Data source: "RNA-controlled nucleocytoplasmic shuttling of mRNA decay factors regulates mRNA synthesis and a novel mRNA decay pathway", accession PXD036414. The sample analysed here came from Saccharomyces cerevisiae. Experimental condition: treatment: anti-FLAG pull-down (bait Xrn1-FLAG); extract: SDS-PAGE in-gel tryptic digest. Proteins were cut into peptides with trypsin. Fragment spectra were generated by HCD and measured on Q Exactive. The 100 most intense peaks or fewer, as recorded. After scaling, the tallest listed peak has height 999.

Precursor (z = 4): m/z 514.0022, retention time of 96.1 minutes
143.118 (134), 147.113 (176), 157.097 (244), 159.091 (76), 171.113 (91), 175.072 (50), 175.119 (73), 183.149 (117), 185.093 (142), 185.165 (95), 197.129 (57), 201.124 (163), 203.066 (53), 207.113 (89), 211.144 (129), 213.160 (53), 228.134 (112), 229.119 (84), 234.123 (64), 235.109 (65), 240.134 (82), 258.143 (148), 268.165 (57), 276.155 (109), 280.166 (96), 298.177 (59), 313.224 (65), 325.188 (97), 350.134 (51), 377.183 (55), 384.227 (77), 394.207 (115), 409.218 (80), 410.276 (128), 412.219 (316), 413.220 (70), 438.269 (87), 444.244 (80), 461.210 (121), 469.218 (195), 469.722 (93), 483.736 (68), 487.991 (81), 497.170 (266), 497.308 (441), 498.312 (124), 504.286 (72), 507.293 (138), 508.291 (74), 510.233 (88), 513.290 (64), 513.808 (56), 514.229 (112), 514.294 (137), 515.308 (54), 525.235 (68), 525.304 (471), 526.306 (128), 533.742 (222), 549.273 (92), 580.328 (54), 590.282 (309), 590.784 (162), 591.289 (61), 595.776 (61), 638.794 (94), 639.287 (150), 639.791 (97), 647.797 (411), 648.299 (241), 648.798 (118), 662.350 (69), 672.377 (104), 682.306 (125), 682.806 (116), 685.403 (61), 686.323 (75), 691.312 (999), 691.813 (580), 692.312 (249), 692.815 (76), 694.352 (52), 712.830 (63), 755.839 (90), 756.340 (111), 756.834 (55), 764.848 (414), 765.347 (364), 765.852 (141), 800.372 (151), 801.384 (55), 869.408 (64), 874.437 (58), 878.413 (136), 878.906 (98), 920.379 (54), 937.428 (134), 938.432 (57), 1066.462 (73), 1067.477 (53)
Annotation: 143.118 internal LG-CO | 147.113 y1 | 157.097 a2 | 171.113 internal LG | 175.072 internal SD-CO | 183.149 internal PL-CO | 185.093 b2 | 201.124 internal DI-CO | 203.066 internal SD | 207.113 internal FS-CO | 211.144 internal PL | 228.134 internal LGG | 229.119 internal DI | 235.109 internal FS | 258.143 y2-H2O | 268.165 internal PLG | 276.155 y2 | 280.166 b3-H2O | 298.177 b3 | 325.188 internal PLGG | 350.134 internal FSD | 384.227 a5 | 394.207 b5-H2O | 412.219 b5 | 413.220 b5 13C | 438.269 internal PLGGI | 461.210 y11^3 | 469.218 y7^2 | 469.722 y7^2 13C | 497.308 a6 | 498.312 a6 13C | 507.293 b6-H2O | 510.233 y12^3 | 525.235 y8-NH3^2 | 525.304 b6 | 526.306 b6 13C | 533.742 y8^2 | 549.273 y4 | 590.282 y9^2 | 590.784 y9^2 13C | 591.289 y9^2 13C2 | 638.794 y10-H2O^2 | 639.287 y10-NH3^2 | 639.791 y10-NH3^2 13C | 647.797 y10^2 | 648.299 y10^2 13C | 648.798 y10^2 13C2 | 672.377 b7 | 682.306 y11-H2O^2 | 682.806 y11-H2O^2 13C | 686.323 y5 | 691.312 y11^2 | 691.813 y11^2 13C | 692.312 y11^2 13C2 | 692.815 y11^2 13C3 | 755.839 y12-H2O^2 | 756.340 y12-NH3^2 | 764.848 y12^2 | 765.347 y12^2 13C | 765.852 y12^2 13C2 | 800.372 y6 | 869.408 y15-H2O^2 | 874.437 b9 | 878.413 y15^2 | 937.428 y7 | 938.432 y7 13C | 1066.462 y8
Assignment: SPLGGIFSDIEHNHC[Propionamide]VEK (90%)
Molecular formula: C89H137N25O29S | Precursor error: +3.0 ppm | Intensity explained: 81% | From protein: 5'-3' exoribonuclease 1 (XRN1, P22147) | Taxon: Saccharomyces cerevisiae | Neutral mass: 2051.980 Da | Order not shown by the fragments: S1-P2, C15-V16